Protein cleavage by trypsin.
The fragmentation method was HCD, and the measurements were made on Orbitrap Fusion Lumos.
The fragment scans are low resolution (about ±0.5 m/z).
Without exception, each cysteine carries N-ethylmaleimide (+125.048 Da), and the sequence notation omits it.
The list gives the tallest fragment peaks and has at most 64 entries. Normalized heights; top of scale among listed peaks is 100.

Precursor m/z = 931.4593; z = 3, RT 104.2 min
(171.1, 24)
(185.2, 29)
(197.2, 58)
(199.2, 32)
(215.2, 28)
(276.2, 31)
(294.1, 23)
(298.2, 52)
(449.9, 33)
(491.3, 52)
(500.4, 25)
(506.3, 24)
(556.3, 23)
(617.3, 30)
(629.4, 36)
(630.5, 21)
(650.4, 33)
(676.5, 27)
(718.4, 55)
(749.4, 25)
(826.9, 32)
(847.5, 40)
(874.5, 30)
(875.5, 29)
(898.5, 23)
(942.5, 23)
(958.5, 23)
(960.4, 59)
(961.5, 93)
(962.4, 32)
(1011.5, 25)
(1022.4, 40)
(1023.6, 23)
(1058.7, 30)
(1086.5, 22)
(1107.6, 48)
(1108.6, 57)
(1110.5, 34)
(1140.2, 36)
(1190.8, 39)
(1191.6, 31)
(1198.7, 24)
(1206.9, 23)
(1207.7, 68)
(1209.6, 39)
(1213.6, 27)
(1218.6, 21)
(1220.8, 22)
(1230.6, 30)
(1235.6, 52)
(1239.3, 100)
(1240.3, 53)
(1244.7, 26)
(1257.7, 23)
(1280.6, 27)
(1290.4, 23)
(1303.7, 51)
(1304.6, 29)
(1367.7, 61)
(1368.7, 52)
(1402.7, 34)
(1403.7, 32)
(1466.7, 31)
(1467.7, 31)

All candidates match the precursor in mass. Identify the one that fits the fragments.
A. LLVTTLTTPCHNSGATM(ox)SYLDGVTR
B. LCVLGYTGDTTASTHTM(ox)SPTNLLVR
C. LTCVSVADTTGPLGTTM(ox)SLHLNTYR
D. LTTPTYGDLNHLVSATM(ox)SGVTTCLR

The answer is D, LTTPTYGDLNHLVSATM(ox)SGVTTCLR. Compare the matched b and y ions: 2 for A, 3 for B, 3 for C and 16 for D.

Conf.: 99%
Fragment annotation: b_2-H2O = 197.2, b_2 = 215.2, b_3-H2O = 298.2, y_4 = 617.3, y_5 = 718.4, y_7 = 874.5, b_18++ = 960.4, y_8 = 961.5, y_19++ = 1058.7, y_9 = 1108.6, y_20++ = 1140.2, y_21++ = 1190.8, y_10 = 1209.6, b_11 = 1213.6, y_22++ = 1239.3, y_11 = 1280.6, y_12 = 1367.7, y_12 isotope = 1368.7, y_13 = 1466.7, y_13 isotope = 1467.7